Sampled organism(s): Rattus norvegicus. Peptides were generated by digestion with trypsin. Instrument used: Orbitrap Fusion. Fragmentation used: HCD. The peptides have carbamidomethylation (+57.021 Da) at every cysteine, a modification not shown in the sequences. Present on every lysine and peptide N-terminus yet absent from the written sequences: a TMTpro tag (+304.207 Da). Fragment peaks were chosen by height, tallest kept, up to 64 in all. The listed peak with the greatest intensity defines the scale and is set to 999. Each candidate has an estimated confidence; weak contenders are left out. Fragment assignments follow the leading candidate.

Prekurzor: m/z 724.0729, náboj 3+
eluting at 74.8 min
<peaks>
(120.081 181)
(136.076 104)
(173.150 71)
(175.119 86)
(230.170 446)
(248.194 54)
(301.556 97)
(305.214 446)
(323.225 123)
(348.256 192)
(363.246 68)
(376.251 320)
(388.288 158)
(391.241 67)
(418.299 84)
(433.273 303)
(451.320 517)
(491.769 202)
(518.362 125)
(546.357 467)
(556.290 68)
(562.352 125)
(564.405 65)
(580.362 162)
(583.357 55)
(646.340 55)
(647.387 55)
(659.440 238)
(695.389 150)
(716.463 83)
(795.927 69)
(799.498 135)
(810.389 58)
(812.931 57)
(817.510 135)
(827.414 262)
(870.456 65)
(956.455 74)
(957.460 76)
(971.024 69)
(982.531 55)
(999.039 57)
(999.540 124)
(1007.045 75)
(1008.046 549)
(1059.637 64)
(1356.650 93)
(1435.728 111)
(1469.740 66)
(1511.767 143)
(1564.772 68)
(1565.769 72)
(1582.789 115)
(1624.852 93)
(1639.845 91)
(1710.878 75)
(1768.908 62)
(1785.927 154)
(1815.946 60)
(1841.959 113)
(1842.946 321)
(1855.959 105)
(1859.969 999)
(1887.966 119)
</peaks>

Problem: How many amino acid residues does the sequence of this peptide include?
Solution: Residue count: 14.

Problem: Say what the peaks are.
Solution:
451.320: y1 +K
580.362: y2 +E
695.389: y3 +D
982.531: y5 +MR
491.769: y5^2
556.290: y6^2 +E
1511.767: y10
1624.852: y11 +L
812.931: y11^2
376.251: b1 +A
433.273: b2 +G
546.357: b3 +L
659.440: b4 +L
716.463: b5 +G
817.510: b6 +T
1059.637: b8 +LE
795.927: b12^2
562.352: y2-H2O
799.498: b6-H2O
348.256: a1
518.362: a3
305.214: cleaved tag

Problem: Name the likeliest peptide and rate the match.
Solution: AGLLGTLEEMRDEK (confidence 0.99)

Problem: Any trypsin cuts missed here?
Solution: 1 missed, following R11.

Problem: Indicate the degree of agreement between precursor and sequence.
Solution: The theoretical m/z is 724.0726, which gives an error of +0.4 ppm.

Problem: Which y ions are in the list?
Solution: y1, y2, y3, y5, y6, y10 and y11.